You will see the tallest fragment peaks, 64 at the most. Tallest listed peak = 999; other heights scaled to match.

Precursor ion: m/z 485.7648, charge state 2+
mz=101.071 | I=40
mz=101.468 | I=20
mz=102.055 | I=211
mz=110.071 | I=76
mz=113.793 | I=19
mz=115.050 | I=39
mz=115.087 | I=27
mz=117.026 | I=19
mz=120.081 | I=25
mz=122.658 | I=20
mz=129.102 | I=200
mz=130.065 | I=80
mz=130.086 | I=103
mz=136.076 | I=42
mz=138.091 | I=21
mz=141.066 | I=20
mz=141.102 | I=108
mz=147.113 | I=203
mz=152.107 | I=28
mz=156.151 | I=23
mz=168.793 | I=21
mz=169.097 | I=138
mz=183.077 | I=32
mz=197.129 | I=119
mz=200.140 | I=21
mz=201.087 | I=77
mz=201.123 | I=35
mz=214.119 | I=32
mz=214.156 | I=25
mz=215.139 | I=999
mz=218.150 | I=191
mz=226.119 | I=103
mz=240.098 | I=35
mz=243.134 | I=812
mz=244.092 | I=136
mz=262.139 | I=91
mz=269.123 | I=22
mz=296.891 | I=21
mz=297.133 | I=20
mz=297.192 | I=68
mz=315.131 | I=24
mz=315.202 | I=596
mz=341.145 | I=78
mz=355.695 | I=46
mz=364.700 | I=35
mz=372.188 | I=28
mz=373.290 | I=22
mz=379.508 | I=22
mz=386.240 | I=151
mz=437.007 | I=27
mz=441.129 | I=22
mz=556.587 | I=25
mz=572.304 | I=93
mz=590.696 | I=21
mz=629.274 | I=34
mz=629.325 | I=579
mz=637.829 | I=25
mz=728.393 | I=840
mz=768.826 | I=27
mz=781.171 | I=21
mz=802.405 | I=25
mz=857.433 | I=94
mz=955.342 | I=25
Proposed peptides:
- LEVGGEAPAK | high, 99%
Modifications: none
Formula: C42H71N11O15
Error: +2.0 ppm
Share of listed intensity explained: 82%
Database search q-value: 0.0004
Peaks accounted for: 102.055 immonium E, 115.050 int. GG, 129.102 y1-H2O, 130.086 y1-NH3, 141.102 int. AP-CO, 147.113 y1, 169.097 int. AP, 183.077 int. EA-H2O, 200.140 y2-H2O, 201.087 int. EA, 201.123 y2-NH3, 214.119 int. VGG, 215.139 a2, 218.150 y2, 243.134 b2, 244.092 int. GGE, 297.192 y3-H2O, 315.131 int. GGEA, 315.202 y3, 355.695 y8-H2O^2, 364.700 y8^2, 386.240 y4, 572.304 y6, 629.325 y7, 728.393 y8, 857.433 y9

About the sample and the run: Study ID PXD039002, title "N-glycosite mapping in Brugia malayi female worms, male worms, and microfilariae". The material is from Brugia malayi. Experimental condition: material: whole worms; time: adult female; treatment: PNGase F deglycosylation in 18O water; extract: total tryptic peptides (no enrichment). Protease: trypsin. The measurements used Q Exactive as the mass spectrometer and HCD for fragmentation.